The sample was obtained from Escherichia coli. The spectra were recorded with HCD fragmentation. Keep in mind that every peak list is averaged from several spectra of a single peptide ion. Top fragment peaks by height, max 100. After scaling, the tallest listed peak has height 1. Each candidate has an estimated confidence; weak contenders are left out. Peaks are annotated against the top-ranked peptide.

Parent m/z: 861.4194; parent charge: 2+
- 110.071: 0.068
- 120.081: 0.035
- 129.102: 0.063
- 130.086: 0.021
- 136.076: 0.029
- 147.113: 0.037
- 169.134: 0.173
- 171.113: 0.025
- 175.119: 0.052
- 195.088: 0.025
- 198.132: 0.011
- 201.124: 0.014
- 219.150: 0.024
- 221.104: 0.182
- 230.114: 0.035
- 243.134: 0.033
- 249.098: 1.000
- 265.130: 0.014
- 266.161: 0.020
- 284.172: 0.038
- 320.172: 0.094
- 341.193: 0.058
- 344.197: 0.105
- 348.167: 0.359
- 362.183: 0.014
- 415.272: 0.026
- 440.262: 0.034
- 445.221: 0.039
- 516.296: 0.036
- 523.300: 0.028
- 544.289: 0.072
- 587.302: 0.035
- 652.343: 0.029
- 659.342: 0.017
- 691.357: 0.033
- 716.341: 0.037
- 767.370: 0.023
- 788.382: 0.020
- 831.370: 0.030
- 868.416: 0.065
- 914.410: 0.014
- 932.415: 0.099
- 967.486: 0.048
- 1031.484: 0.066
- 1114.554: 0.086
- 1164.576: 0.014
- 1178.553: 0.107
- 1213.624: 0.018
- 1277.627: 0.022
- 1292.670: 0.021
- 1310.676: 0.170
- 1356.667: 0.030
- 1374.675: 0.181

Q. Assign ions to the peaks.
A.
- 110.071: imm H
- 120.081: imm F
- 129.102: y1-H2O
- 130.086: y1-NH3
- 147.113: y1
- 195.088: int GH
- 201.124: int VT
- 221.104: a2
- 249.098: b2
- 266.161: y2-H2O
- 284.172: y2
- 320.172: a3
- 341.193: y3
- 344.197: int PVF
- 348.167: b3
- 440.262: y4
- 445.221: b4
- 516.296: a5
- 523.300: y5-CH4SO
- 544.289: b5
- 587.302: y5
- 652.343: y6-CH4SO
- 659.342: int PVFVTD
- 691.357: b6
- 716.341: y6
- 767.370: y7-CH4SO
- 831.370: y7
- 868.416: y8-CH4SO
- 914.410: y8-H2O
- 932.415: y8
- 967.486: y9-CH4SO
- 1031.484: y9
- 1114.554: y10-CH4SO
- 1178.553: y10
- 1213.624: y11-CH4SO
- 1277.627: y11
- 1310.676: y12-CH4SO
- 1356.667: y12-H2O
- 1374.675: y12

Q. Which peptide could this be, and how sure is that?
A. Q[Gln->pyro-Glu]HVPVFVTDEM[Oxidation]VGHK - 0.99